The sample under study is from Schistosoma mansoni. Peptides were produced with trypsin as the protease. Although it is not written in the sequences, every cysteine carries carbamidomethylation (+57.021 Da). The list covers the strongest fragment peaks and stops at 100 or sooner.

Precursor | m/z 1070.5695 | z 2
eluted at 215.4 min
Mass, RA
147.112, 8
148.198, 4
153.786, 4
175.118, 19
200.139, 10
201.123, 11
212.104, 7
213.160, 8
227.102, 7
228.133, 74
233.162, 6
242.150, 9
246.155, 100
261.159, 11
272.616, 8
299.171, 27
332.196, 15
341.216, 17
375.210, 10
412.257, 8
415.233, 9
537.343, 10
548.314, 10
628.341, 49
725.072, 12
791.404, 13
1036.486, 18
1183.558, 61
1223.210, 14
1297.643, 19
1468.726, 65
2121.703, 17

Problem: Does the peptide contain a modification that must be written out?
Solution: Modifications to report: none.

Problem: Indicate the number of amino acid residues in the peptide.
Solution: It has 19 residues.

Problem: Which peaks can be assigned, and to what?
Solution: 175.118 = y1 | 246.155 = y2 | 628.341 = y6 | 791.404 = y7 | 1036.486 = y9 | 1183.558 = y10 | 1468.726 = y13 | 228.133 = b2 | 341.216 = b3 | 412.257 = b4 | 200.139 = a2 | 233.162 = internal FL-CO | 261.159 = internal FL | 299.171 = internal NLA | 332.196 = internal LAF

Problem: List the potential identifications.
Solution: LNLAFLATLFNMYPGLDAR, 99%

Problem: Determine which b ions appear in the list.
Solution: b2, b3 and b4.

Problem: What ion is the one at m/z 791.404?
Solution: The identity of the m/z 791.404 peak is y7: the last 7 residues (YPGLDAR), charge 1+.

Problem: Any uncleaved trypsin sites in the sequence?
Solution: Missed cleavages: none.

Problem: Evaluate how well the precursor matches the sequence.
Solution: Expected m/z 1070.5666; deviation +2.7 ppm.